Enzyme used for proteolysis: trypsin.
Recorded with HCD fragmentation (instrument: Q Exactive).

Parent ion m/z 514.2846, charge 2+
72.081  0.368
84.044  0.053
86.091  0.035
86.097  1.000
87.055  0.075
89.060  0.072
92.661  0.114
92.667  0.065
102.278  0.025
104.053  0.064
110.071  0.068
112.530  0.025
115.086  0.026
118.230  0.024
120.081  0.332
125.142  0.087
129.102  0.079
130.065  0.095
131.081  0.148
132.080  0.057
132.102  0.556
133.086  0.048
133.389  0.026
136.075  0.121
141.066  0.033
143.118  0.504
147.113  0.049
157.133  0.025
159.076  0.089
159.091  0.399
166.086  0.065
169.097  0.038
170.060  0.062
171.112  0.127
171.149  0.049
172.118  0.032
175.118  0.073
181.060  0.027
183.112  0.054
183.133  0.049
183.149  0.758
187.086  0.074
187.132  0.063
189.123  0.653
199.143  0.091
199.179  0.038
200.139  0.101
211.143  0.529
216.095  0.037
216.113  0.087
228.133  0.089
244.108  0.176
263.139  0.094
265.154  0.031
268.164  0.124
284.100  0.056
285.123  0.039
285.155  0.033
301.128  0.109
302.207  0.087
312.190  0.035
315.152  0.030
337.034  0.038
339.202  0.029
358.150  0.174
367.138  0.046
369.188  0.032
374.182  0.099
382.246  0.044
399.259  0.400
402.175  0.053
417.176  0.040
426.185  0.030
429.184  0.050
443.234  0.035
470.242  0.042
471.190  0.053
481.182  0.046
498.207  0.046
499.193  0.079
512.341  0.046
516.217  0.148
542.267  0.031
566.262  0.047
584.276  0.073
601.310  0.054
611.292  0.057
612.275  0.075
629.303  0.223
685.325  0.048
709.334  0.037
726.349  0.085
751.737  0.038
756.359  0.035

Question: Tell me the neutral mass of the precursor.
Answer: The value is 1026.555 Da, the product of (m/z − 1.00728) and 2.

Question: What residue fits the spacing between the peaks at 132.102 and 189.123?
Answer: The gap is 57.021, which matches glycine (G), residue mass 57.021.

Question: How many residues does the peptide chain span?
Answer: Its length is 10 residues.

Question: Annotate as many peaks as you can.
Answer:
132.102,y1
189.123,y2
302.207,y3
399.259,y4
512.341,y5
159.076,b2
216.095,b3
402.175,b4
516.217,b5
629.303,b6
726.349,b7
171.112,y2-H2O
141.066,b2-H2O
498.207,b5-H2O
499.193,b5-NH3
611.292,b6-H2O
612.275,b6-NH3
709.334,b7-NH3
131.081,a2
374.182,a4
601.310,a6
268.164,internal PIG
358.150,internal GWN
429.184,internal AGWN
86.097,immonium L/I
87.055,immonium N
159.091,immonium W
172.118,y2-H2O isotope

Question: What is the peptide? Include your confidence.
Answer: SAGWNIPIGL
Match confidence: 99%
Not ruled out: none close